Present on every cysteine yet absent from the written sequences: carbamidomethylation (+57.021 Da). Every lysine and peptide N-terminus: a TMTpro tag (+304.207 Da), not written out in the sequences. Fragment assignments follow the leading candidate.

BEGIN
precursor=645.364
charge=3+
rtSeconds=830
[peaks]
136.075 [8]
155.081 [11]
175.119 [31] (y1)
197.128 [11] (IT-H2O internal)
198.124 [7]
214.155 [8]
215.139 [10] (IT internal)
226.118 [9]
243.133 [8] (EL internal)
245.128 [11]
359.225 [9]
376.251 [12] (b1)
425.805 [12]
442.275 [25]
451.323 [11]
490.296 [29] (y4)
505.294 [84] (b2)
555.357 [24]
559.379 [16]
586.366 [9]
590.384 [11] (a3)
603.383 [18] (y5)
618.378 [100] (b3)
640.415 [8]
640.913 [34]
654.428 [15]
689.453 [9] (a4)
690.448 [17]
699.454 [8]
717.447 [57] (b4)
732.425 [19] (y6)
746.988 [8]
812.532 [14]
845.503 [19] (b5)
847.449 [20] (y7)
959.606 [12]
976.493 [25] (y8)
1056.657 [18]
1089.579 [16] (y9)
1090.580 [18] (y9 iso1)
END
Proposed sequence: AELVQLEDEITTLR (0.99)
Molecular formula: C78[13C]7H145N19[15N]2O29; Monoisotopic mass: 1933.0693 Da; Intensity explained: 63%; From protein: Tumor protein D53 (TPD52L1, Q16890); Position in protein: 41-54; Taxon: Homo sapiens; Precursor neutral mass: 1933.070 Da
Likely interfering peptide: HLVPGAPFLLQALVR (3+), giving 555.357 = b2, 586.366 = y5, 654.428 = b3, 699.454 = y6, 812.532 = y7, 959.606 = y8, 1056.657 = y9

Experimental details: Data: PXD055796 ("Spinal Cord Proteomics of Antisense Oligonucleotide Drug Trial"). Species of origin: Homo sapiens. Conditions of this sample: run type: fraction series; material: spinal cord tissue; extract: high-pH reversed-phase peptide fraction; fraction: 56. Cleaved with trypsin. Fragment spectra were generated by HCD and measured on Orbitrap Astral.